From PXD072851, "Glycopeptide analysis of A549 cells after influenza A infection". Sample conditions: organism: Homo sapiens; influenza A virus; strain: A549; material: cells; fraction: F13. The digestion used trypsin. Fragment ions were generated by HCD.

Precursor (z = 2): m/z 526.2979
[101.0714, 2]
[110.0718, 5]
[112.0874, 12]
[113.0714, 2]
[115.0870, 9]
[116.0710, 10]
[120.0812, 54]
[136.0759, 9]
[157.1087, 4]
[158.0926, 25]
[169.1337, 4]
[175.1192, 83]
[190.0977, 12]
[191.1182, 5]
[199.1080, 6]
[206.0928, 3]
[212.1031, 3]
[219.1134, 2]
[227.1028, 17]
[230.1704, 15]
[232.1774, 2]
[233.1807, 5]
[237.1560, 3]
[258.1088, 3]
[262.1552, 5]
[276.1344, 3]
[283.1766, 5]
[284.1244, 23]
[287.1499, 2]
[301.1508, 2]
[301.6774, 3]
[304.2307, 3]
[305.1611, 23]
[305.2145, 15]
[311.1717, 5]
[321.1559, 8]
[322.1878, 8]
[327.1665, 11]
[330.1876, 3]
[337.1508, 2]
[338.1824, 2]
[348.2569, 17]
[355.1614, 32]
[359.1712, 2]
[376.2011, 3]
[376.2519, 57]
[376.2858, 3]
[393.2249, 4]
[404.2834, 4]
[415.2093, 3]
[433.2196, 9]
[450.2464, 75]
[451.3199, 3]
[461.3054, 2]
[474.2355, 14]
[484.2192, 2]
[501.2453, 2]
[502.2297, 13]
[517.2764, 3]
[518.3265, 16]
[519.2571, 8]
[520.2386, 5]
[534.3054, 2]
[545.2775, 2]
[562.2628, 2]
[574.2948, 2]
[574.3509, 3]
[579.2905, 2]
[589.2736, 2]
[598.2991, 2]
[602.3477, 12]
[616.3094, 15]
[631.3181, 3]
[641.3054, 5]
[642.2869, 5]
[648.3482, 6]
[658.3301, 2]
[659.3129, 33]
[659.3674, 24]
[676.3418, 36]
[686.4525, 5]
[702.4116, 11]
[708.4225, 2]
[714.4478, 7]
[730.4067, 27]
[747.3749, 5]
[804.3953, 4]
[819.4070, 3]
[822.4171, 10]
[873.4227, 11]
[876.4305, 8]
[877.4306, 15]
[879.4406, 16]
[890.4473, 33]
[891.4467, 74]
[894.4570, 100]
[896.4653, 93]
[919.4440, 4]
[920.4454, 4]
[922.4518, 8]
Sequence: [TMTpro]-APEGAFR
Estimated probability: 99%
Next best: none in contention
Modifications: a TMTpro tag on the N-terminus
Mass error: +2.8 ppm
Bond coverage: 6 of 6
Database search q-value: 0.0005
Source protein: Ribosome biogenesis protein BMS1 homolog (BMS1, Q14692)
Protein positions: 1077-1083
Taxon: Homo sapiens
Identified fragments:
* 112.0874 = imm R-NH3
* 120.0812 = imm F
* 157.1087 = y1-H2O
* 158.0926 = y1-NH3
* 175.1192 = y1
* 258.1088 = int(EGA)
* 276.1344 = int(GAF)
* 284.1244 = int(PEG)
* 305.1611 = y2-NH3
* 305.2145 = cleaved tag
* 322.1878 = y2
* 348.2569 = a1
* 355.1614 = int(PEGA)
* 376.2011 = y3-NH3
* 376.2519 = b1
* 393.2249 = y3
* 433.2196 = y4-NH3
* 450.2464 = y4
* 502.2297 = int(PEGAF)
* 562.2628 = y5-NH3
* 574.3509 = a3
* 579.2905 = y5
* 602.3477 = b3
* 658.3301 = y6-H2O
* 659.3129 = y6-NH3
* 659.3674 = b4
* 676.3418 = y6
* 702.4116 = a5
* 730.4067 = b5
Probably mixed in: [TMTpro]-VGGPVYR [z=2] - y2 338.1824, b2 461.3054, b3 518.3265, y4 534.3054, y6 648.3482, b5 714.4478